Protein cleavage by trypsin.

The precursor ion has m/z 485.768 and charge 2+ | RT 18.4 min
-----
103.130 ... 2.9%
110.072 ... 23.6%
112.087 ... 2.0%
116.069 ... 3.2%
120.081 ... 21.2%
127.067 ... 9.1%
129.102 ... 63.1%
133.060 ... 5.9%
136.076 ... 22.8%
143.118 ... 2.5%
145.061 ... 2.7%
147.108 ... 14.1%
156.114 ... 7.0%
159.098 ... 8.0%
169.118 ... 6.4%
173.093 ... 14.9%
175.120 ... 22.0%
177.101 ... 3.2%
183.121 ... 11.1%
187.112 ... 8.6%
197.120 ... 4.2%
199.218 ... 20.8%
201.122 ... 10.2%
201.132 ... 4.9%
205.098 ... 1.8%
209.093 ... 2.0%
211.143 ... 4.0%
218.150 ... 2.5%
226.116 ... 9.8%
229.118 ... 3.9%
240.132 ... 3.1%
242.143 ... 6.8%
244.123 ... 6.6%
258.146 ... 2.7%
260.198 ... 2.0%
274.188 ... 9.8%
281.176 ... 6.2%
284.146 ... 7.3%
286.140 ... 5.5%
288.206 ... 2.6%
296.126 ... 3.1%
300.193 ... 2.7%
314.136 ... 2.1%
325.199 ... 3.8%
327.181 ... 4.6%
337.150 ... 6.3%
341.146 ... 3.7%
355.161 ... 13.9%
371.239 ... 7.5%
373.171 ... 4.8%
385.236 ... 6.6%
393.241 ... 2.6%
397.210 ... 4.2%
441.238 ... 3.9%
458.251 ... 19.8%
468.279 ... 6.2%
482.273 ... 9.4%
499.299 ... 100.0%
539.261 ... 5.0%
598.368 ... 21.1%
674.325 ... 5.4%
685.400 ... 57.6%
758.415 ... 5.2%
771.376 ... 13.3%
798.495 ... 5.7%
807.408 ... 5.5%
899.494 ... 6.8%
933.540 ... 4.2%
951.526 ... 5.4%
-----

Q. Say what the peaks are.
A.
ion	m/z
y1+	175.120
y2+	274.188
y4+	499.299
y5+	598.368
y6+	685.400
b3+	286.140
b4+	373.171
y4-NH3+	482.273
b4-H2O+	355.161
a2+	145.061
a3+	258.146
int LSV	300.193
R-NH3 immonium	112.087

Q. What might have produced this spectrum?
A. GDLSVPQVR, probability 99%

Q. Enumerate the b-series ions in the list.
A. b3 and b4.